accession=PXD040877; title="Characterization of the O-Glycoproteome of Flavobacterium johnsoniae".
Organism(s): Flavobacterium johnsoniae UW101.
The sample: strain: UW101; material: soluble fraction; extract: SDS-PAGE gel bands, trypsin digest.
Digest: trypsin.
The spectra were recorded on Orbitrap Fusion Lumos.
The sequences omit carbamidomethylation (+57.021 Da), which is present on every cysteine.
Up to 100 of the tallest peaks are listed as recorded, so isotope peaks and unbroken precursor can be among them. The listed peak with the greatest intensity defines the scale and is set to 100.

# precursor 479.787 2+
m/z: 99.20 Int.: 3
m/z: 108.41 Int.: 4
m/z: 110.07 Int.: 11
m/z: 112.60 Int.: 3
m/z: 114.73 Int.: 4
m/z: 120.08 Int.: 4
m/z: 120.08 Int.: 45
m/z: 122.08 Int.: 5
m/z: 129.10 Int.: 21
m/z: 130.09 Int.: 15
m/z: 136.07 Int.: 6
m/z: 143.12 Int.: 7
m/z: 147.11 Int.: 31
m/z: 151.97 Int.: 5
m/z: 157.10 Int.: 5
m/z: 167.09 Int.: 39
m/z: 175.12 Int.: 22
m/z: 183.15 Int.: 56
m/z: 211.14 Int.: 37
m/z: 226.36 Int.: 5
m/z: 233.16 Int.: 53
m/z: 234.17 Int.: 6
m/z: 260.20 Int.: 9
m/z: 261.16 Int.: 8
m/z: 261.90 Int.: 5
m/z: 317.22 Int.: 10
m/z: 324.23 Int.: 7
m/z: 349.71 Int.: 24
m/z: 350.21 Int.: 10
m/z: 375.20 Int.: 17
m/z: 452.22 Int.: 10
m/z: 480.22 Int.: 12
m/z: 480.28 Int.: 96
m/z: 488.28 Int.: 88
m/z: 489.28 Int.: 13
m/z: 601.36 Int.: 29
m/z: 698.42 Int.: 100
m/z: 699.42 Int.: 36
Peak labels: 175.12 y1; 375.20 y3; 488.28 y4; 601.36 y5; 698.42 y6; 349.71 y6^2; 261.16 b2; 233.16 a2; 183.15 int. IP-CO; 211.14 int. IP; 324.23 int. IPI; 120.08 imm. F; 234.17 a2 M+1; 350.21 y6^2 M+1; 489.28 y4 M+1; 699.42 y6 M+1
Peptide call: FIPIIAER (99%)
Modifications: none
Formula: C46H75N11O11
Matched intensity: 64%
Cleavages seen: 5 of 7
Source protein: Peptidase family S33 (Fjoh_0689, A5FM48)
Position in protein: 208-215
Stretches of unproven order: F1-I2, A6-E7